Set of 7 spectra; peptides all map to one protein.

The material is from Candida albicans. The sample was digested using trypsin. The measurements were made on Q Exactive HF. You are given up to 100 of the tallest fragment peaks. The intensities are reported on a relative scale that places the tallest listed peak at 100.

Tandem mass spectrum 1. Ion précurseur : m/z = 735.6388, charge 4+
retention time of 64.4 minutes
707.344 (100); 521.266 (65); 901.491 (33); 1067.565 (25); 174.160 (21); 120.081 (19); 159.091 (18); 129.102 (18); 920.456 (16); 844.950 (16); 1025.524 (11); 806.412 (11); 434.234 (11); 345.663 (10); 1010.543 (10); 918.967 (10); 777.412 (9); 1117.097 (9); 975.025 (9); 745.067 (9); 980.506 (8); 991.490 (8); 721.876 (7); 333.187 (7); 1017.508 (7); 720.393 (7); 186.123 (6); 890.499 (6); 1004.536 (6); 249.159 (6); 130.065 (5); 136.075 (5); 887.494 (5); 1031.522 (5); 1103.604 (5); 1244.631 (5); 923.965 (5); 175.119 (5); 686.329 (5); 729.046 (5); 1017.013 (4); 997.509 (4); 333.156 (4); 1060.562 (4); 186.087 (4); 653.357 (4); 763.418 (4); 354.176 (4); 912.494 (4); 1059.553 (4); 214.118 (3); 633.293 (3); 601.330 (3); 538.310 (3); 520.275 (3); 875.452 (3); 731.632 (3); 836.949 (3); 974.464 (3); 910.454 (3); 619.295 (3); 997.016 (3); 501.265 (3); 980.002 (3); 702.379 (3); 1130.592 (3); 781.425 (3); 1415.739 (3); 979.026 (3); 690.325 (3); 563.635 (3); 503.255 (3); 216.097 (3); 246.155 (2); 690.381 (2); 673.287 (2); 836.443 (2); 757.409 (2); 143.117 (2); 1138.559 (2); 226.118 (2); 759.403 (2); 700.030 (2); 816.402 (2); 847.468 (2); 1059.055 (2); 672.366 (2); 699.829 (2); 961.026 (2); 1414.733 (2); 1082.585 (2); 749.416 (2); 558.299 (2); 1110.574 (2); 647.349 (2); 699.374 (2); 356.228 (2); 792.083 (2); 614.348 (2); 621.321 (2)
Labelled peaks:
ion	m/z
y1 +R	175.119
y2 +A	246.155
y3 +S	333.187
y4 +T	434.234
y5 +S	521.266
y6 +W	707.344
y6^2+	354.176
y7 +V	806.412
y8 +N	920.456
y9 +A	991.490
y10 +F	1138.559
y15^2+	875.452
y16^2+ +S	918.967
y18^2+ +GV	997.016
y19^2+ +G	1025.524
y21^2+ +GI	1110.574
b4	520.275
b5 +T	621.321
b6 +V	720.393
b7 +G	777.412
b8 +I	890.499
b10 +GG	1004.536
b11 +V	1103.604
b16^2+	844.950
b16^3+	563.635
b17^2+ +L	901.491
b17^3+	601.330
b18^2+ +F	975.025
b19^2+ +A	1010.543
b20^2+ +N	1067.565
b21^2+ +V	1117.097
b21^3+	745.067
y6-NH3	690.325
y6-NH3^2+	345.663
y9-NH3	974.464
y16-NH3^2+	910.454
y19-NH3^2+	1017.013
b6-H2O	702.379
b7-H2O	759.403
b16-NH3^2+	836.443
b20-NH3^2+	1059.055
a2	249.159
a7	749.416
AN internal	186.087
NV-CO internal	186.123
NV internal	214.118
FAN internal	333.156
immonium F	120.081
immonium Y	136.075
immonium W	159.091
b16-NH3^2+ M+1	836.949
y19-NH3^2+ M+1	1017.508
b20-NH3^2+ M+1	1059.553
Match: LYKDTVGIGGVSVRDQLFANVWSTSAR [0.99]

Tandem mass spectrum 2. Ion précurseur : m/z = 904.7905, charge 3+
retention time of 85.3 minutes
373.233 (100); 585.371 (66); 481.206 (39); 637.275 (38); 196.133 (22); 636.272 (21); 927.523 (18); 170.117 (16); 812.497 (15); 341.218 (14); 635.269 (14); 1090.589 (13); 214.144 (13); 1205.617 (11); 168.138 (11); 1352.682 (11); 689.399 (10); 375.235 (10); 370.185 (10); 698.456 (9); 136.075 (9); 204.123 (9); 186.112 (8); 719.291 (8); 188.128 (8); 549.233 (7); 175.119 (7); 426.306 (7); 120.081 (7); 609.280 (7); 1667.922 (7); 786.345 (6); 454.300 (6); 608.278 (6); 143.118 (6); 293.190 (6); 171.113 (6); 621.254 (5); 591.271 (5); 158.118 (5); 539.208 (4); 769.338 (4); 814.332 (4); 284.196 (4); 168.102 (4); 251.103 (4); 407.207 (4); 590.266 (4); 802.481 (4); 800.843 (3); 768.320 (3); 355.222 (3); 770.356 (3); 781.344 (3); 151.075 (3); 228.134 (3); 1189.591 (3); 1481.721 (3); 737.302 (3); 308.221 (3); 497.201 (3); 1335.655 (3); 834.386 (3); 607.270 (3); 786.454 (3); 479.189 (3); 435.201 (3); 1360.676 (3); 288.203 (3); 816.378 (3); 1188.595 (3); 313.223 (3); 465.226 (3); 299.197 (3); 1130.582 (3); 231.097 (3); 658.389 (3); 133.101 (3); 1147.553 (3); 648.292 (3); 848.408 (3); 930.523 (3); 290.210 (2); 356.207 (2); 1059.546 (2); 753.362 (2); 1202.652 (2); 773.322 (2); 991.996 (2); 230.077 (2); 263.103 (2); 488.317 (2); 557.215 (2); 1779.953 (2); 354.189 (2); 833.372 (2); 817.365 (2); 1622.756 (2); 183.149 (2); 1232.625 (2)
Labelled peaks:
ion	m/z
y1 +R	175.119
y2 +L	288.203
y3 +S	375.235
y4 +I	488.317
y5 +P	585.371
y5^2+	293.190
y6 +L	698.456
y7 +N	812.497
y8 +D	927.523
y9 +Y	1090.589
y10 +D	1205.617
y11 +F	1352.682
y12 +E	1481.721
b2 +GI	171.113
b3 +L	284.196
b4 +G	341.218
b5 +I	454.300
b7 +GF	658.389
b8 +Q	786.454
b11 +SGE	1059.546
b12 +A	1130.582
b14 +TE	1360.676
b16 +FD	1622.756
y10-NH3	1188.595
y11-NH3	1335.655
a2	143.118
a4	313.223
a5	426.306
GIG internal	228.134
immonium F	120.081
immonium Y	136.075
y10-NH3 M+1	1189.591
Match: GILGIGFQSGEATEFDYDNLPISLR [0.99]

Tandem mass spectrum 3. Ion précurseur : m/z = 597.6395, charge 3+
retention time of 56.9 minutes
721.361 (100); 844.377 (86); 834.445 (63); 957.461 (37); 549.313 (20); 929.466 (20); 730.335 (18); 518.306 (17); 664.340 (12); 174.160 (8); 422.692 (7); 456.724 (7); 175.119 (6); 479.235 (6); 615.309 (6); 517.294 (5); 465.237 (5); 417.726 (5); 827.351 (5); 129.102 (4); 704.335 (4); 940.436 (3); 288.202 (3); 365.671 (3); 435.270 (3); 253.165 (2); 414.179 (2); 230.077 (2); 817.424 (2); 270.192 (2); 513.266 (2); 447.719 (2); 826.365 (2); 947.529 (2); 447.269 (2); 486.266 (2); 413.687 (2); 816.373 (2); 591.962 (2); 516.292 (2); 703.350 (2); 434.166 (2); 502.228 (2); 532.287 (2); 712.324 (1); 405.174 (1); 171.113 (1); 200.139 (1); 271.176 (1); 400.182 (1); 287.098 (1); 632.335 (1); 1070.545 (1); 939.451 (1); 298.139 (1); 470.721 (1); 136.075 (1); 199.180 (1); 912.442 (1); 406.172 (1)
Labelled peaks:
ion	m/z
y1 +R	175.119
y2 +L	288.202
y3 +F	435.270
y4 +N	549.313
y5 +D	664.340
y6 +G	721.361
y7 +L	834.445
y7^2+	417.726
y8 +I	947.529
b2 +IR	270.192
b4 +ES	486.266
b5 +E	615.309
b6 +D	730.335
b6^2+	365.671
b7 +N	844.377
b7^2+	422.692
b8 +I	957.461
b8^2+	479.235
b9 +L	1070.545
y2-NH3	271.176
y4-NH3	532.287
y6-H2O	703.350
y6-NH3	704.335
y7-NH3	817.424
b2-NH3	253.165
b6-H2O	712.324
b7-H2O	826.365
b7-NH3	827.351
b7-H2O^2+	413.687
b7-NH3^2+	414.179
b8-H2O	939.451
b8-NH3	940.436
b8-NH3^2+	470.721
a8	929.466
precursor-NH3^3+	591.962
LG internal	171.113
DN internal	230.077
GDN internal	287.098
LGDN internal	400.182
GDNF internal	434.166
RESE internal	502.228
Match: IRESEDNILGDNFLR [0.99]

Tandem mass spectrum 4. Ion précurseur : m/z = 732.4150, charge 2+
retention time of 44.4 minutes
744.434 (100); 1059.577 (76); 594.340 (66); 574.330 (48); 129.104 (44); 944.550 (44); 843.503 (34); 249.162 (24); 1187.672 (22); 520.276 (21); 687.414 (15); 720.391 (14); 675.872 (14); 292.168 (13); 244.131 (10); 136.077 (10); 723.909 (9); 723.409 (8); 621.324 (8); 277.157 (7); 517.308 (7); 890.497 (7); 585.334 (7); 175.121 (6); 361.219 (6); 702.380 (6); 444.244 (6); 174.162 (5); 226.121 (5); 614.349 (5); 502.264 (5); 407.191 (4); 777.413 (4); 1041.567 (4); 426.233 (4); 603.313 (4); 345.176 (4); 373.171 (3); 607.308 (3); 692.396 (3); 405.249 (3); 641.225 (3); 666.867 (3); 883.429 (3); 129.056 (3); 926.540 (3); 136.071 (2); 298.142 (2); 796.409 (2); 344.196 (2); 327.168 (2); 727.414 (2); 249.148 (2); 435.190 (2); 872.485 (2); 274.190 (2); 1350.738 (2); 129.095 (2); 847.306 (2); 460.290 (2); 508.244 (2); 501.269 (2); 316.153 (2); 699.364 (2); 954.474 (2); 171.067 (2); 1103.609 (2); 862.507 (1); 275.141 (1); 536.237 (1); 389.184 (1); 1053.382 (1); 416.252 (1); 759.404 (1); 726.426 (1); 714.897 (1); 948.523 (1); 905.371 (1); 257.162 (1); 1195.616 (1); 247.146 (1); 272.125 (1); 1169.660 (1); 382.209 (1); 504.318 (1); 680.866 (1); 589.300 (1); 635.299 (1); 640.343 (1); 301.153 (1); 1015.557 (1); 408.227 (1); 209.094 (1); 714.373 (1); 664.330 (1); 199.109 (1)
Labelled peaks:
ion	m/z
y1 +R	175.121
y2 +V	274.190
y3 +S	361.219
y4 +V	460.290
y5 +G	517.308
y6 +G	574.330
y7 +I	687.414
y8 +G	744.434
y9 +V	843.503
y10 +T	944.550
y11 +D	1059.577
y12 +K	1187.672
y12^2+	594.340
y13 +Y	1350.738
y13^2+	675.872
b2 +LY	277.157
b3 +K	405.249
b4 +D	520.276
b5 +T	621.324
b6 +V	720.391
b7 +G	777.413
b8 +I	890.497
b11 +GGV	1103.609
y2-NH3	257.162
y3-NH3	344.196
y8-H2O	726.426
y8-NH3	727.414
y10-H2O	926.540
y11-H2O	1041.567
y12-H2O	1169.660
y12-H2O^2+	585.334
y13-H2O^2+	666.867
b4-H2O	502.264
b5-H2O	603.313
b6-H2O	702.380
b7-H2O	759.404
b8-H2O	872.485
a2	249.162
a6	692.396
a8	862.507
precursor-H2O^2+	723.409
YK internal	292.168
GGVS internal	301.153
KDT-H2O internal	327.168
KDT internal	345.176
DTVG internal	373.171
YKD internal	407.191
KDTV internal	444.244
immonium Y	136.077
precursor-H2O^2+ M+1	723.909
Match: LYKDTVGIGGVSVR [0.99]

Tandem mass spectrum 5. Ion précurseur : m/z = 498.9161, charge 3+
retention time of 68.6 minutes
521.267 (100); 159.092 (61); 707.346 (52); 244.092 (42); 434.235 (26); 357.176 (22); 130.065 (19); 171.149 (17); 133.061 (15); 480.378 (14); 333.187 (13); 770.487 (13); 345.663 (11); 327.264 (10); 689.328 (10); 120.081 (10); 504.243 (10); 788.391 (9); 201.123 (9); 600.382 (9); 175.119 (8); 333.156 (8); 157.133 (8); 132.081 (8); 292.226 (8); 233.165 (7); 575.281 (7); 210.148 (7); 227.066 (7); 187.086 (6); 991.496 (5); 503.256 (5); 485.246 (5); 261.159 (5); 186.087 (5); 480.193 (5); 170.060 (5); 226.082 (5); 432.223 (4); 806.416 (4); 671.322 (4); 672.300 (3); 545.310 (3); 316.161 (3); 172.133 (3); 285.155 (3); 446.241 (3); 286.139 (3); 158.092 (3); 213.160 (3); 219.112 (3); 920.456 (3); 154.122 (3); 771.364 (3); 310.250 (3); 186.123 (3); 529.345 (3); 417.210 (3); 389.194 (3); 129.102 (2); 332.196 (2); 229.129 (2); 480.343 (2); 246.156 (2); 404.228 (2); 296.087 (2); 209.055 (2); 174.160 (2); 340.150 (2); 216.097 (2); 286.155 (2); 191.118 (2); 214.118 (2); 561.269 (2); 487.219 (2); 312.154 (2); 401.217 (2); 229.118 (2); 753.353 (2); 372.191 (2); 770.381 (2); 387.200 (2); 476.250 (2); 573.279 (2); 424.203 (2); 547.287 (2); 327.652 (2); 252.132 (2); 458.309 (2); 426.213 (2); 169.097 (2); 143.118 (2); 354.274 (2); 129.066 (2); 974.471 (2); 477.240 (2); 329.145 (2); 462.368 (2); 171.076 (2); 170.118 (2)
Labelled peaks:
ion	m/z
y1 +R	175.119
y2 +A	246.156
y3 +S	333.187
y4 +T	434.235
y5 +S	521.267
y6 +W	707.346
y7 +V	806.416
y8 +N	920.456
y9 +A	991.496
b2 +DQ	244.092
b3 +L	357.176
b4 +F	504.243
b5 +A	575.281
b6 +N	689.328
b7 +V	788.391
b8 +W	974.471
y1-NH3	158.092
y2-NH3	229.129
y3-NH3	316.161
y4-NH3	417.210
y5-H2O	503.256
y5-H2O^2+	252.132
y6-NH3^2+	345.663
y10-NH3^2+	561.269
b2-H2O	226.082
b2-NH3	227.066
b3-NH3	340.150
b4-NH3	487.219
b6-NH3	672.300
b7-H2O	770.381
b7-NH3	771.364
a2	216.097
a4	476.250
a5	547.287
AN internal	186.087
NV-CO internal	186.123
FA-CO internal	191.118
NV internal	214.118
FA internal	219.112
LF-CO internal	233.165
LF internal	261.159
ANV internal	285.155
VW internal	286.155
LFA internal	332.196
FAN internal	333.156
FANV internal	432.223
LFAN internal	446.241
immonium F	120.081
immonium W	159.092
Match: DQLFANVWSTSAR [0.99]

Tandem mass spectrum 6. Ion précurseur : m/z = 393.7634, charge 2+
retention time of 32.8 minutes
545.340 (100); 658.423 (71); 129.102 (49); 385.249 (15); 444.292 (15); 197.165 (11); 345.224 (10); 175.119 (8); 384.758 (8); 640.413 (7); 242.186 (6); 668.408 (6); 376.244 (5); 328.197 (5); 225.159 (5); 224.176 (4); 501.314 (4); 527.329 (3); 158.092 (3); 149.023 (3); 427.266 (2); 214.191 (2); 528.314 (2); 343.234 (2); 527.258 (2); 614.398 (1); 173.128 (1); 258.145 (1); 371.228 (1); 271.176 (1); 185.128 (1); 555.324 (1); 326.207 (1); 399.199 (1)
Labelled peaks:
ion	m/z
y1 +R	175.119
y3 +GL	345.224
y4 +V	444.292
y5 +T	545.340
y6 +L	658.423
b2 +KL	242.186
b3 +T	343.234
y1-NH3	158.092
y2-NH3	271.176
y3-NH3	328.197
y4-NH3	427.266
y5-H2O	527.329
y5-NH3	528.314
y6-H2O	640.413
b2-H2O	224.176
b2-NH3	225.159
b3-NH3	326.207
a2	214.191
precursor-H2O^2+	384.758
precursor-NH3^2+	385.249
TVG internal	258.145
LTVG internal	371.228
Match: KLTVGLR [0.99]

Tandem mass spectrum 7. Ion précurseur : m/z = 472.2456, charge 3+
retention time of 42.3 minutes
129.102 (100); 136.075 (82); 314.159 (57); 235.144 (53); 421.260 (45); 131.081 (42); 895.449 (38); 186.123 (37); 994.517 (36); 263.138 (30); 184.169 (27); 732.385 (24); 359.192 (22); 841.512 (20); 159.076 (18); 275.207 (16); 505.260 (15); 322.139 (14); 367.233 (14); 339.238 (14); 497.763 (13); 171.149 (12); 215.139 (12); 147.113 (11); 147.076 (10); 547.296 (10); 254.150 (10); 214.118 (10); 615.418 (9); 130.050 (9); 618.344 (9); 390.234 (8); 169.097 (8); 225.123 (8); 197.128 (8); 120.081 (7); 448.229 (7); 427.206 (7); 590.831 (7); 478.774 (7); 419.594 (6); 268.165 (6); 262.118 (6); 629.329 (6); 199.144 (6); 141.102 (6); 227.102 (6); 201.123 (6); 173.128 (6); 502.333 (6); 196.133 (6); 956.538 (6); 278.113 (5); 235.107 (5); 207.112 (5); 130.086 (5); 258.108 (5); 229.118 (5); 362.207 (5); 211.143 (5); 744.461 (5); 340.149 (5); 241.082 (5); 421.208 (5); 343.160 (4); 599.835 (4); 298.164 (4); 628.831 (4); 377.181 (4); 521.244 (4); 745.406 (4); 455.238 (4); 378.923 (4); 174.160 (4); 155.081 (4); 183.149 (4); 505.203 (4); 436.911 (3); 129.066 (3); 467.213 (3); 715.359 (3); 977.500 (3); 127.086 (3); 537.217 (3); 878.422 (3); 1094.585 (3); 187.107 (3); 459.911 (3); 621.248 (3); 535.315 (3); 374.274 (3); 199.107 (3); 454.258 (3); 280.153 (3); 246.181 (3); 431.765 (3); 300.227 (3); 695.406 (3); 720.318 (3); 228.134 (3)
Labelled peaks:
ion	m/z
y1 +K	147.113
y2 +K	275.207
y3 +D	390.234
y4 +D	505.260
y5 +L	618.344
y6 +N	732.385
y7 +Y	895.449
y7^2+	448.229
y8 +V	994.517
y8^2+	497.763
y9^2+ +V	547.296
y10^2+ +Y	628.831
b2 +SA	159.076
b3 +Y	322.139
b4 +V	421.208
y1-H2O	129.102
y1-NH3	130.086
y3-NH3^2+	187.107
y6-NH3	715.359
y7-NH3	878.422
y8-NH3	977.500
a2	131.081
NLD internal	343.160
YVV internal	362.207
VYN internal	377.181
immonium Y	136.075
y10^2+ M+1	629.329
Match: SAYVVYNLDDKK [0.99]

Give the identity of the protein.
Secreted aspartic protease 5 (SAP5, P43094).

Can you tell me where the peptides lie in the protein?
LYKDTVGIGGVSVR (170-183), LYKDTVGIGGVSVRDQLFANVWSTSAR (170-196), DQLFANVWSTSAR (184-196), GILGIGFQSGEATEFDYDNLPISLR (198-222), KLTVGLR (270-276), IRESEDNILGDNFLR (374-388), SAYVVYNLDDKK (389-400).

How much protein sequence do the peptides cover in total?
They cover 21% of the protein, 86 of its 418 residues.